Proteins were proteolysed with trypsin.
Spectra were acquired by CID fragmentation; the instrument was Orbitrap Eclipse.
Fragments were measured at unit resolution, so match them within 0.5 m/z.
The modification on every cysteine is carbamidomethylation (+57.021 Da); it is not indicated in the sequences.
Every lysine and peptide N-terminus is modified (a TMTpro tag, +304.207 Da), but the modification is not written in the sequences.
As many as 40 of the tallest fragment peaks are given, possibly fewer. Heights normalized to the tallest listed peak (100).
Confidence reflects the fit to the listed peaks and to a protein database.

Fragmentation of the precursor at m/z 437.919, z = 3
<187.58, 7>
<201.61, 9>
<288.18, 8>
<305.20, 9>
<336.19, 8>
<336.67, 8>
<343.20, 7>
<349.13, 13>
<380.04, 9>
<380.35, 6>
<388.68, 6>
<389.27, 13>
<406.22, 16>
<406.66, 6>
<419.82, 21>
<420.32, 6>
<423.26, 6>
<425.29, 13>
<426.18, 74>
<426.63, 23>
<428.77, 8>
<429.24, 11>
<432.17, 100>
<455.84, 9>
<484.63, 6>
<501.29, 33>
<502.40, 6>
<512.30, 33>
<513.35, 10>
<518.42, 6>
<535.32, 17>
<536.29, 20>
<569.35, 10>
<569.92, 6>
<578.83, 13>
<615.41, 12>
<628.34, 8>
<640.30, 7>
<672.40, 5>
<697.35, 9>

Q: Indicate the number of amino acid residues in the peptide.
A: Peptide length = 9 residues.

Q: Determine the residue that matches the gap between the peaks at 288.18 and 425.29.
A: The gap is 137.11, which matches histidine (H), residue mass 137.06.

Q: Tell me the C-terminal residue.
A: Arginine (R)

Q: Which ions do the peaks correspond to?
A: 288.18 -> y2; 425.29 -> y3; 512.30 -> y4; 640.30 -> y5; 697.35 -> y6; 349.13 -> y6++; 406.22 -> y7++; 455.84 -> y8++; 501.29 -> b2; 615.41 -> b3; 672.40 -> b4; 336.67 -> b4++; 569.35 -> b8++; 432.17 -> precursor-H2O+++; 502.40 -> b2 iso1; 513.35 -> y4 iso1

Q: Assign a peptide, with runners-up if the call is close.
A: PVNGQSHIR
Match probability: 99%
Close rivals: none close

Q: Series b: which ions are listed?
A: b2, b3, b4 and b8.

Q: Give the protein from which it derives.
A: Prolyl endopeptidase (KY5_0419c, A0A291Q1P9), residues 2 to 10.

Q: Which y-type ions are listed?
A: y2, y3, y4, y5, y6, y7 and y8.